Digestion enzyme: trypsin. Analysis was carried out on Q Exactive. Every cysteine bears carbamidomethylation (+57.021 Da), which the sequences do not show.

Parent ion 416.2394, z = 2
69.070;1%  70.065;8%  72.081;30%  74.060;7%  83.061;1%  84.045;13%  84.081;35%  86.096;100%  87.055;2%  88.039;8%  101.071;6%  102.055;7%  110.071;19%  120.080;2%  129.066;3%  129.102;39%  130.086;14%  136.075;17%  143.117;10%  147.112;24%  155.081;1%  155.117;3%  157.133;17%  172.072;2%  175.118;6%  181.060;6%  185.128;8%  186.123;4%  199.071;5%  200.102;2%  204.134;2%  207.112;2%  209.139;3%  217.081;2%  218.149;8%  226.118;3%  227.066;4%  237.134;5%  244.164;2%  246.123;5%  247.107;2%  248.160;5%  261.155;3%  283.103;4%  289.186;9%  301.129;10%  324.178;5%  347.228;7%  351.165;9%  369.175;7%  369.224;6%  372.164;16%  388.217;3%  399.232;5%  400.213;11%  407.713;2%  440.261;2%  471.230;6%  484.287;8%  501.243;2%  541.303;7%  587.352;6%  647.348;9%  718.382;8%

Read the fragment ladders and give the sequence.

A precursor at m/z 416.2394 with charge 2+ means a neutral mass of 830.464 Da.

With water plus a proton (19.018) as the starting point, the y ladder from the C-terminus reads:
y1 147.112: +128.094 = K
y2 248.160: +101.048 = T
y3 347.228: +99.068 = V
y4 484.287: +137.059 = H
y5 647.348: +163.061 = Y
y6 718.382: +71.034 = A
End of the y ladder to MH+: 113.09 = L/I

Peptide match LAYHVTK; calc. mass 830.465 Da. The mass differences alone cannot distinguish L from I.

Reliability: 99%
Interpreted peaks: 72.08 immonium V; 74.06 immonium T; 84.08 immonium K-NH3; 86.10 immonium L/I; 110.07 immonium H; 129.10 y1-H2O+; 130.09 y1-NH3+; 136.08 immonium Y; 147.11 y1+; 157.13 a2+; 185.13 b2+; 209.14 int(HV-CO); 237.13 int(HV); 248.16 y2+; 301.13 int(YH); 324.18 y5++; 347.23 y3+; 372.16 int(AYH); 471.23 int(AYHV); 484.29 y4+; 501.24 int(YHVT); 647.35 y5+; 718.38 y6+